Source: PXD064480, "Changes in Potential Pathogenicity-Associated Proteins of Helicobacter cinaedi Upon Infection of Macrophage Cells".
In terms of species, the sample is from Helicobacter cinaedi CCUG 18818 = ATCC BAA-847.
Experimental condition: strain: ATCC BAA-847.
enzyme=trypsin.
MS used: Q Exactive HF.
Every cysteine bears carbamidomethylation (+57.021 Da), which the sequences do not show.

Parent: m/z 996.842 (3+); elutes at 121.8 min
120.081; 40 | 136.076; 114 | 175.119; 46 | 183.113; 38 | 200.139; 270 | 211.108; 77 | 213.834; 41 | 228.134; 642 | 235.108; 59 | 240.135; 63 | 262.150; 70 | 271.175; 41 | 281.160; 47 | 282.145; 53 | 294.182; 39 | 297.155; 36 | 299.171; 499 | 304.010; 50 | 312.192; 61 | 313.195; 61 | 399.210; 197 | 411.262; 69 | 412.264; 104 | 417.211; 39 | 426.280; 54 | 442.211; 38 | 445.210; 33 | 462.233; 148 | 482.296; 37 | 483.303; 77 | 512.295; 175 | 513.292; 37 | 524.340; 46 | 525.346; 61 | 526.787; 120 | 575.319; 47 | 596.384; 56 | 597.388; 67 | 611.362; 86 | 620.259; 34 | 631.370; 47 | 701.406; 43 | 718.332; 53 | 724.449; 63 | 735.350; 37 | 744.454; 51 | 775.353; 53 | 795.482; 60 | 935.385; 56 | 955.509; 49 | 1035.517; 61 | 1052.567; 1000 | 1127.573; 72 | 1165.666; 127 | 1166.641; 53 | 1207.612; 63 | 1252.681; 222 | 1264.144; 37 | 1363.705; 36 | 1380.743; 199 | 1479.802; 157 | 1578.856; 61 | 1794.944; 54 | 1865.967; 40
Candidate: NLAYLCGPSFASEVVQSLPCALVIHSR [0.99]
Calculated monoisotopic mass: 2987.4997 Da
Explained intensity: 75%
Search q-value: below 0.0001
Protein: Glycerol-3-phosphate dehydrogenase [NAD(P)+] (gpsA, A0AAI8QHT1)
Residues: 117-143
Species: Helicobacter cinaedi
Order not fixed by the main ion series: N1-L2, G7-F10, S12-V14, S17-L18
Fragment matches:
120.081 → imm(F)
136.076 → imm(Y)
175.119 → y1
200.139 → a2
211.108 → b2-NH3
228.134 → b2
235.108 → AY internal
262.150 → y2
271.175 → a3
281.160 → b3-H2O
282.145 → b3-NH3
299.171 → b3
399.210 → y3
442.211 → LPCA internal
445.210 → b4-NH3
462.233 → b4
512.295 → y4
526.787 → y9++
575.319 → b5
611.362 → y5
724.449 → y6
735.350 → b6
775.353 → b7-NH3
795.482 → y7
955.509 → y8
1052.567 → y9
1127.573 → y21++
1207.612 → y22++
1252.681 → y11
1264.144 → y23++
1363.705 → y12-NH3
1380.743 → y12
1479.802 → y13
1794.944 → y16
1865.967 → y17